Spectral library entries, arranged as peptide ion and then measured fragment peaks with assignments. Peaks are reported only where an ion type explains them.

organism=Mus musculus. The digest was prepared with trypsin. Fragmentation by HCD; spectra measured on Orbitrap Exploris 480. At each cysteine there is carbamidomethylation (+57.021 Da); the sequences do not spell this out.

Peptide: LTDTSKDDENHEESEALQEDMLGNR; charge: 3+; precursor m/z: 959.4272
110.071 30 imm H
175.119 12 y1
187.144 21 a2
215.139 27 b2
330.166 13 b3
346.183 37 y3
431.215 10 b4
459.269 20 y4
590.309 42 y5
628.773 25 b11^2+
693.295 59 b12^2+
705.333 32 y6
749.311 14 b13-NH3^2+
757.818 63 b13^2+
792.333 14 b14-H2O^2+
801.331 23 b14^2+
801.829 25 b14^2+ M+1
834.379 64 y7
856.845 21 b15-H2O^2+
865.855 53 b15^2+
876.393 18 b8
879.392 14 y15^2+
892.372 14 b16-H2O^2+
892.873 17 b16-H2O^2+ M+1
901.373 84 b16^2+
936.413 14 y16^2+
944.420 16 y8-H2O
945.417 21 y8-NH3
953.422 49 p-H2O^3+
953.752 100 p-NH3^3+
962.437 97 y8
1005.440 12 b9
1021.947 24 b18^2+
1058.454 11 y18^2+
1075.521 67 y9
1086.455 13 b19^2+
1115.962 18 y19^2+
1119.475 18 b10
1143.974 12 b20^2+
1144.483 21 b20^2+ M+1
1146.558 51 y10
1180.004 17 y20^2+
1266.042 10 b22^2+
1274.058 15 y22^2+
1275.590 27 y11
1323.058 14 y23-NH3^2+
1331.569 22 y23^2+
1362.641 40 y12
1491.677 36 y13
1620.712 23 y14
Estimated probability: 0.99

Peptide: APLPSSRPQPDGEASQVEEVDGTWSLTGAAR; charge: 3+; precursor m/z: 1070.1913
141.102 19 a2
169.097 55 b2
175.119 10 y1
246.156 8 y2
282.181 25 b3
374.215 20 y4
475.262 24 y5
588.343 14 y6
666.831 7 b13^2+
675.378 40 y7
702.354 11 b14^2+
709.399 15 b7
745.868 14 b15^2+
800.887 24 b16-H2O^2+
809.893 34 b16^2+
850.924 10 b17-NH3^2+
859.430 37 b17^2+
861.458 49 y8
923.951 32 b18^2+
934.512 23 b9
962.499 16 y9
976.467 15 y28^3+
988.470 39 b19^2+
1019.529 65 y10
1038.002 18 b20^2+
1064.184 10 p-H2O^3+
1064.518 26 p-NH3^3+
1095.516 23 b21^2+
1134.552 100 y11
1138.030 9 y22^2+
1146.587 10 b11
1233.620 45 y12
1332.649 13 b13
1344.651 7 y13-H2O
1362.668 41 y13
1403.706 12 b14
1455.687 14 y28-NH3^2+
1464.193 52 y28^2+
1490.713 9 b15
1491.708 65 y14
1520.732 11 y29^2+
1590.773 20 y15
1618.795 8 b16
1717.835 8 b17
1718.819 11 y16
Estimated probability: 0.99

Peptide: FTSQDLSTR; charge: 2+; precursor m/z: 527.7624
120.081 68 imm F
158.093 3 y1-NH3
175.119 14 y1
189.088 4 int. TS
201.124 5 int. LS
216.099 6 int. SQ
221.129 43 a2
231.113 10 b2-H2O
249.125 19 b2
276.163 5 y2
318.149 5 b3-H2O
363.200 11 y3
476.283 19 y4
591.310 35 y5
702.344 8 y6-NH3
719.368 19 y6
788.399 5 y7-H2O
806.399 100 y7
907.446 23 y8
Estimated probability: 0.99